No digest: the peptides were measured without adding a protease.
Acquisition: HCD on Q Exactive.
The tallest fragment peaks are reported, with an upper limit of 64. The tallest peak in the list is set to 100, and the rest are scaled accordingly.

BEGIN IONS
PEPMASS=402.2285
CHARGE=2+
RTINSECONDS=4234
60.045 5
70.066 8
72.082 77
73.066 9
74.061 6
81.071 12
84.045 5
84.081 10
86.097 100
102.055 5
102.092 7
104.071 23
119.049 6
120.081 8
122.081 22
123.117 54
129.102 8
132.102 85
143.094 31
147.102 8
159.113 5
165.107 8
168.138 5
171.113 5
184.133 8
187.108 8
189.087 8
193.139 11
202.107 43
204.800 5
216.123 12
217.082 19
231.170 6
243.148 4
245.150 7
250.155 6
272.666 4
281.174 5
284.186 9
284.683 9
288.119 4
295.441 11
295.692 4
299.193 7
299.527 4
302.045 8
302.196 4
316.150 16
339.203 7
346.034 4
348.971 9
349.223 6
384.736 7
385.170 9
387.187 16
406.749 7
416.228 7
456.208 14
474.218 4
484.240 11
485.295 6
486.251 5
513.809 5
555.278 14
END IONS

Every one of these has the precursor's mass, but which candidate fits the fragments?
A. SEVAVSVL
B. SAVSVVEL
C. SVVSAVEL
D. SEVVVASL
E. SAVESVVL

A; SEVAVSVL. Per candidate, the matched b and y ions number 6 for A, 1 for B, 2 for C, 3 for D and 4 for E.

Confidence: near certain
Assigned peaks: {"60.045": "a1", "72.082": "V immonium", "84.045": "E-H2O immonium", "86.097": "L/I immonium", "102.055": "E immonium", "132.102": "y1", "159.113": "internal VS-CO", "171.113": "internal VA", "187.108": "internal VS", "189.087": "a2", "217.082": "b2", "231.170": "y2", "316.150": "b3", "387.187": "b4", "486.251": "b5", "555.278": "b6-H2O"}